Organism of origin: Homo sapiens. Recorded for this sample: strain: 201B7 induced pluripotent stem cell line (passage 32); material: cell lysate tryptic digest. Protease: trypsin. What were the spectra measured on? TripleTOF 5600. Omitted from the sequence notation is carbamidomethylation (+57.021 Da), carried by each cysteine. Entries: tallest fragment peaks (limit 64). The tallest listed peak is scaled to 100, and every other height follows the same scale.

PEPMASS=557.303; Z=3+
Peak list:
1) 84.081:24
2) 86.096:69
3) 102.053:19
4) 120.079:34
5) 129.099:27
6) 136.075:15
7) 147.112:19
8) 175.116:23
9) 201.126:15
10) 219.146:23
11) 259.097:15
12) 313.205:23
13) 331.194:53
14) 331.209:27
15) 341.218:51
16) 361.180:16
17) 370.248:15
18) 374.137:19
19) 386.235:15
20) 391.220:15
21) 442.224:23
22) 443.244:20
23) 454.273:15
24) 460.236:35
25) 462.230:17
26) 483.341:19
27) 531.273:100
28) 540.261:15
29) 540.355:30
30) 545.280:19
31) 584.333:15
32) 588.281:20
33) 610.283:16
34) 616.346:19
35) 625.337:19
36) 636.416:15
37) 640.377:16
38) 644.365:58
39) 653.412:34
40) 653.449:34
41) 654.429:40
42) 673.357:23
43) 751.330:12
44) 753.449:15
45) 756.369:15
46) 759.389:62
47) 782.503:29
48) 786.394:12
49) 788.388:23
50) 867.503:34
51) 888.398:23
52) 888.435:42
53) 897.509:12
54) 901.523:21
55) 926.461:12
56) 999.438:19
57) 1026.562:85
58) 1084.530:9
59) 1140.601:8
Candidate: KLQLGIEEDLAEPSK (0.99)
Matched intensity: 41% | Neutral mass: 1668.887 Da | Order not fixed by the main ion series: K1-Q3, L4-G5, I6-E7, P13-S14
Peaks accounted for: y1 = 147.112 | y3 = 331.194 | y4 = 460.236 | y5 = 531.273 | y6 = 644.365 | y7 = 759.389 | y8 = 888.435 | b3 = 370.248 | b5 = 540.355 | b9 = 1026.562 | y4-H2O = 442.224 | b6-NH3 = 636.416 | immonium K-NH3 = 84.081 | immonium L/I = 86.096